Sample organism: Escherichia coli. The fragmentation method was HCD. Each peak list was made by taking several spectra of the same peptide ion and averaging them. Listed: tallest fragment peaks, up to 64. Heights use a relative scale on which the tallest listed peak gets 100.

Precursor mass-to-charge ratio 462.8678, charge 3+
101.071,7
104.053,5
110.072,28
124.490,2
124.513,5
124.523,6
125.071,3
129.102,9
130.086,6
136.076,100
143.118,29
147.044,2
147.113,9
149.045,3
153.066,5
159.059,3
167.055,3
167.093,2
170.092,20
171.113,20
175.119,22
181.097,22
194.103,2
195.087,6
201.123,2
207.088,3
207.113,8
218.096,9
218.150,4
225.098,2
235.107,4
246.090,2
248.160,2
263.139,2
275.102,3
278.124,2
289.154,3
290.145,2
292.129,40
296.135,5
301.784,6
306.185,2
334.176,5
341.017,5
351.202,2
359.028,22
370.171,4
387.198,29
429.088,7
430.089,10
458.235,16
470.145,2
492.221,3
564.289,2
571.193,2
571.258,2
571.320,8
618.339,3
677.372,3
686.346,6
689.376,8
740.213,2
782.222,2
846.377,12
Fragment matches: 175.119 is y1 +R; 290.145 is y2 +D; 387.198 is y3 +P; 194.103 is y3++; 458.235 is y4 +A; 571.320 is y5 +I; 686.346 is y6 +D; 846.377 is y7 +C[Carbamidomethyl]; 492.221 is y8++ +H; 571.258 is y10++ +TG; 246.090 is b2 +NM; 370.171 is y3-NH3; 218.096 is a2; 278.124 is int TGH-H2O; 296.135 is int TGH; 470.145 is int GHC[Carbamidomethyl]D; 104.053 is imm. M; 110.072 is imm. H
Putative IDs:
* NMTGHC[Carbamidomethyl]DIAPDR (99%)
Theoretical neutral mass: 1385.5816 Da | Explained intensity: 28% | Backbone bonds with an ion: 9 of 11 | Source protein: 1,6-anhydro-N-acetylmuramyl-L-alanine amidase AmpD (ampD, P13016) | Order taken from the database: N1-M2, T3-G4